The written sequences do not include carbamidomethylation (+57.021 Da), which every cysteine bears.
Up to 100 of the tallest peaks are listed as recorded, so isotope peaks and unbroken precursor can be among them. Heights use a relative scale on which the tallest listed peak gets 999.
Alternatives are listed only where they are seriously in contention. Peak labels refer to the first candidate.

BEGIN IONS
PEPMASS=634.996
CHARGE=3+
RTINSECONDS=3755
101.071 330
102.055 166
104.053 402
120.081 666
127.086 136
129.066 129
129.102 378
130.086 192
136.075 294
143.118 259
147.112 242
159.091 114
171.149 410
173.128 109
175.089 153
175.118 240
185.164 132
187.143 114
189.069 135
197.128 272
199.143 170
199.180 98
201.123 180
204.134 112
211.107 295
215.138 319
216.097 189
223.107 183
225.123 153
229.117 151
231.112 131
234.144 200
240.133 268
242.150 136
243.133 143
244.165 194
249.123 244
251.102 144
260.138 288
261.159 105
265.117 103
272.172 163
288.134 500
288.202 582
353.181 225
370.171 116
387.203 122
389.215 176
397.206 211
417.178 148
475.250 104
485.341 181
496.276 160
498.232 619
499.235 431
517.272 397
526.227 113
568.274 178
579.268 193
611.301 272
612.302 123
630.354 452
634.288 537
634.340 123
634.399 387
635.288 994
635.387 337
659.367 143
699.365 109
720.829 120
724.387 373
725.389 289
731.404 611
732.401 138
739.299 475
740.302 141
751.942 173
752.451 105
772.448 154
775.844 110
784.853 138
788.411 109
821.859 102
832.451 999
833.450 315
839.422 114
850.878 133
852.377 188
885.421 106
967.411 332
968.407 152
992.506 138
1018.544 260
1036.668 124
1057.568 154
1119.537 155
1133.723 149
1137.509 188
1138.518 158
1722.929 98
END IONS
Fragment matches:
101.071  immonium Q
102.055  a1
175.118  y1
215.138  a2
225.123  b2-H2O
243.133  b2
288.202  y2
353.181  b3-H2O
517.272  y4
568.274  b5-H2O
630.354  y5
699.365  b6
731.404  y6
732.401  y6+i
832.451  y7
833.450  y7+i
885.421  b8
1018.544  y9
Possible identities:
#1 ELQSQLDASVTTINDLR | confident, 99%
Formula: C79H135N23O31
Explained intensity: 24%
Cleavages seen: 9 of 16
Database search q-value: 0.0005
Neutral mass: 1901.966 Da
Stretches of unproven order: E1-L2, Q3-L6, D7-A8, S9-V10, N14-D15

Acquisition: Taxonomy: Actinia fragacea. The digest was prepared with trypsin. The experiment used Q Exactive HF as its mass spectrometer.